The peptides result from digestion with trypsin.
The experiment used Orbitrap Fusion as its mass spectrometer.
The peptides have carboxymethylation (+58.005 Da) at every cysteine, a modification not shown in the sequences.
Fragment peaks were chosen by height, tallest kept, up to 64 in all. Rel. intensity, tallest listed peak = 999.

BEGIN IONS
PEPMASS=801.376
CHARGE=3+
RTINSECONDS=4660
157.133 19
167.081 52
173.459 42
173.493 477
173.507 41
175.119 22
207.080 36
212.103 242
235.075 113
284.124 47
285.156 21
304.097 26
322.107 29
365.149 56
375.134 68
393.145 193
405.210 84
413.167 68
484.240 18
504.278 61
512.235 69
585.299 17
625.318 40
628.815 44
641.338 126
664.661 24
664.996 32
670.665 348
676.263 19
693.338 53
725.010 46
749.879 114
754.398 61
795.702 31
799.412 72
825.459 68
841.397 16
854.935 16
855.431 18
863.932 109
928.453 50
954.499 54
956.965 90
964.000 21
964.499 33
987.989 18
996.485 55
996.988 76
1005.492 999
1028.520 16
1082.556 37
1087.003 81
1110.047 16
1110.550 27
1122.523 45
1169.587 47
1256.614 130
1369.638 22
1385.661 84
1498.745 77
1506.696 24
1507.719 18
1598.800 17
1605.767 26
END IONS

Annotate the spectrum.
175.119: y1 | 405.210: y3 | 504.278: y4 | 641.338: y5 | 825.459: y7 | 954.499: y8 | 1082.556: y9 | 1169.587: y10 | 585.299: y10^2+ | 1256.614: y11 | 628.815: y11^2+ | 1385.661: y12 | 693.338: y12^2+ | 1498.745: y13 | 749.879: y13^2+ | 799.412: y14^2+ | 863.932: y15^2+ | 928.453: y16^2+ | 956.965: y17^2+ | 1005.492: y18^2+ | 1087.003: y19^2+ | 725.010: y19^3+ | 1122.523: y20^2+ | 393.145: b4 | 676.263: b7 | 854.935: y15-18^2+ | 855.431: y15-17^2+ | 996.485: y18-18^2+ | 996.988: y18-17^2+ | 212.103: b3-18 | 375.134: b4-18 | 365.149: a4 | 795.702: parent-17^3+ | 207.080: AM[+31.9898]-28 internal | 235.075: AM[+31.9898] internal | 284.124: PGE internal | 413.167: PGEE internal | 512.235: PGEEV internal | 625.318: PGEEVL internal

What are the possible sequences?
GTAM[+31.9898]PGEEVLESSQEALHVTER
Certainty: 0.90
Could also be: none close